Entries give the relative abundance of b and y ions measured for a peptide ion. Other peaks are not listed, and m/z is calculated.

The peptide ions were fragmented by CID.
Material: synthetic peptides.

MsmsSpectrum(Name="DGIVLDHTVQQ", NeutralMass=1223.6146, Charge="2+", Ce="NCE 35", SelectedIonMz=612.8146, mz_values=[275.135,286.140,374.203,385.208,470.248,475.251,498.292,526.790,539.780,555.301,727.337,750.378,840.421,851.426,939.489,950.494,1078.553,1109.595], intensity_values=[230,210,20,160,140,70,150,60,130,180,180,40,350,60,330,989,999,40], ion=["y2","b3","y3","b4","y8^2","y4","b5","y9^2","b10^2","y10^2","y6","b7","y7","b8","y8","b9","b10","y10"])

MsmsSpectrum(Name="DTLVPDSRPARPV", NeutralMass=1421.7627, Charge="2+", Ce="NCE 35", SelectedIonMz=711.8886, mz_values=[215.139,330.166,391.735,429.234,442.277,497.775,526.287,526.772,539.330,547.309,603.851,604.823,641.314,653.349,654.375,695.431,782.463,884.447,994.543], intensity_values=[10,40,809,30,10,130,30,20,130,60,70,170,20,50,999,70,100,50,110], ion=["y2","b3","y7^2","b4","y4","y9^2","b5","b10^2","y5","y10^2","y11^2","b11^2","b6","b12^2","y12^2","y6","y7","b8","y9"])

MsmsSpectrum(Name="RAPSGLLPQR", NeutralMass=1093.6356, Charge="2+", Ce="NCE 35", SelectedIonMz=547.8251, mz_values=[175.119,228.146,235.130,348.214,400.230,412.230,434.256,469.252,513.314,582.336,626.398,683.420,695.420,770.452,792.473,867.505,920.531,938.542], intensity_values=[152,63,13,25,190,25,76,51,76,152,25,76,999,63,13,594,405,430], ion=["y1","b2","b5^2","b7^2","y3","b4","y8^2","b5","y4","b6","y5","y6","b7","y7","b8","y8","b9","y9"])

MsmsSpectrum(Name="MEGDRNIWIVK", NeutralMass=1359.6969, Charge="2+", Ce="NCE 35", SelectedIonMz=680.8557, mz_values=[246.181,261.090,359.265,386.739,408.687,433.139,464.790,501.727,522.303,545.345,550.814,558.269,589.240,607.803,615.336,658.429,703.283,772.472,816.367,928.573,1002.446,1100.621,1115.530,1214.599], intensity_values=[220,40,110,30,10,50,240,180,10,190,649,270,50,80,60,130,50,40,250,100,509,40,999,609], ion=["y2","b2","y3","y6^2","b7^2","b4","y7^2","b8^2","y8^2","y4","y9^2","b9^2","b5","b10^2","y10^2","y5","b6","y6","b7","y7","b8","y9","b9","b10"])

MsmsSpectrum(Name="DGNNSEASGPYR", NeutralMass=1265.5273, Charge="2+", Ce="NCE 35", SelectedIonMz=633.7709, mz_values=[287.099,338.182,401.142,435.235,488.174,490.725,492.257,547.747,576.257,579.289,617.216,650.326,688.253,775.285,779.368,832.307,866.400,980.443,1092.423], intensity_values=[42,69,69,250,97,55,999,55,208,971,250,943,139,236,569,83,597,83,83], ion=["b3","y2","b4","y3","b5","y9^2","y4","y10^2","y11^2","y5","b6","y6","b7","b8","y7","b9","y8","y9","b11"])

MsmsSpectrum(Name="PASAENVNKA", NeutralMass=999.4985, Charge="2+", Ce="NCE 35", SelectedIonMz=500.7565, mz_values=[169.097,218.150,256.129,327.166,332.193,337.677,373.196,416.712,431.261,456.209,545.304,570.252,669.320,674.347,745.384,783.363,832.416,903.453,911.458], intensity_values=[140,60,90,60,100,20,30,40,60,999,120,100,190,210,100,190,569,160,20], ion=["b2","y2","b3","b4","y3","y6^2","y7^2","y8^2","y4","b5","y5","b6","b7","y6","y7","b8","y8","y9","b9"])

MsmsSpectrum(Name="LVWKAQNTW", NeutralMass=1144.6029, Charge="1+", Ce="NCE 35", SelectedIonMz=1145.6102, mz_values=[399.239,527.334,548.246,598.371,619.283,726.430,747.378,840.473,933.458,941.520,1032.526], intensity_values=[90,140,20,370,40,410,380,430,999,619,30], ion=["b3","b4","y4","b5","y5","b6","y6","b7","y7","b8","y8"])

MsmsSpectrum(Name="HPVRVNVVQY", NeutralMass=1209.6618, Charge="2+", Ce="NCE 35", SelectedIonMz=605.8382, mz_values=[182.081,235.119,295.182,310.140,352.204,401.738,409.208,439.248,451.272,488.782,490.288,508.277,515.301,537.309,589.357,703.400,721.388,802.468,877.489,901.537,976.557,1029.595,1073.610], intensity_values=[40,80,20,110,10,50,60,20,90,20,40,50,999,170,80,30,10,110,20,290,100,40,200], ion=["y1","b2","b5^2","y2","b6^2","b7^2","y3","y7^2","b8^2","y8^2","b4","y4","b9^2","y9^2","b5","b6","y6","b7","y7","b8","y8","b9","y9"])

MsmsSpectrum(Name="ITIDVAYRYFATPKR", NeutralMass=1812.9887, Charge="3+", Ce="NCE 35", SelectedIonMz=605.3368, mz_values=[175.119,215.139,328.223,400.267,443.250,466.764,501.314,519.796,542.318,548.295,572.352,636.846,657.348,686.380,707.872,719.420,743.894,800.436,820.446,850.960,882.483,932.520], intensity_values=[20,40,10,30,30,20,30,30,20,10,80,240,20,140,10,30,270,999,20,180,20,10], ion=["y1","b2","b3","y3","b4","b8^2","y4","y8^2","b5","b9^2","y5","y10^2","b11^2","y11^2","b12^2","y6","y12^2","y13^2","b14^2","y14^2","y7","b8"])

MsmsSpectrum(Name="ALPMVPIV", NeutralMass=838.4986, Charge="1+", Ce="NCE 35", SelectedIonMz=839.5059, mz_values=[282.181,328.223,413.222,427.292,512.290,609.343,655.385,722.427], intensity_values=[10,300,70,20,999,30,400,120], ion=["b3","y3","b4","y4","b5","b6","y6","b7"])

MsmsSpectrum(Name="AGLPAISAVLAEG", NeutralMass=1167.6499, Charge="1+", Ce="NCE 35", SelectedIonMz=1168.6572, mz_values=[523.324,610.356,646.341,681.393,780.461,893.545,927.515,964.583,1040.599,1093.625], intensity_values=[30,20,20,80,350,330,90,470,10,999], ion=["b6","b7","y7","b8","b9","b10","y10","b11","y11","b12"])

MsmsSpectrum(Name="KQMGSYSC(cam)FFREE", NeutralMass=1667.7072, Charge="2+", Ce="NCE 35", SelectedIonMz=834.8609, mz_values=[257.161,348.163,388.201,433.204,445.223,471.694,532.255,545.228,569.237,580.273,641.264,695.318,696.813,706.784,727.341,761.334,770.813,782.350,887.372,942.381,974.404,1089.449,1137.467,1224.499,1236.518,1281.521,1392.619,1412.561,1540.620], intensity_values=[31,10,52,208,21,21,94,10,21,229,21,135,270,31,219,614,323,52,250,62,656,73,333,187,114,666,10,999,270], ion=["b2","b6^2","b3","y3","b4","b8^2","b5","b9^2","y8^2","y4","y10^2","b6","b11^2","y11^2","y5","b12^2","y12^2","b7","y6","b8","y7","b9","y8","y9","b10","y10","b11","y11","y12"])

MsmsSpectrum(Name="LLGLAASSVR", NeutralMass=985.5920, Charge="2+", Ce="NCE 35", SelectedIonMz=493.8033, mz_values=[175.119,227.175,274.187,284.197,352.208,361.219,380.719,397.281,437.261,448.251,468.318,519.289,539.355,590.326,626.387,703.410,713.419,760.431,812.488,873.515], intensity_values=[42,236,28,153,14,111,28,250,55,264,264,500,139,833,139,69,14,999,28,28], ion=["y1","b2","y2","b3","y7^2","y3","y8^2","b4","y9^2","y4","b5","y5","b6","y6","b7","y7","b8","y8","b9","y9"])

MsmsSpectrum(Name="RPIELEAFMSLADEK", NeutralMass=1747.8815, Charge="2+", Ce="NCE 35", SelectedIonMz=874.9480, mz_values=[276.155,367.245,391.182,397.192,405.229,462.219,470.726,478.764,496.288,544.284,570.766,575.304,587.800,609.372,627.308,644.342,662.336,679.860,737.374,738.414,748.371,793.376,796.897,801.895,809.452,940.444,956.520,1011.482,1087.560,1140.524,1174.593,1253.608,1287.677,1358.714,1382.651,1473.741,1495.735,1592.788,1602.783], intensity_values=[160,20,110,20,20,140,20,80,110,70,30,140,90,70,40,60,270,90,60,290,20,270,80,140,270,100,390,220,430,50,330,110,310,380,30,999,30,70,280], ion=["y2","b3","y3","y7^2","b7^2","y4","y8^2","b8^2","b4","b9^2","y10^2","y5","b10^2","b5","y11^2","b11^2","y6","b12^2","b13^2","b6","y13^2","y7","y14^2","b14^2","b7","y8","b8","y9","b9","y10","b10","y11","b11","b12","y12","b13","y13","y14","b14"])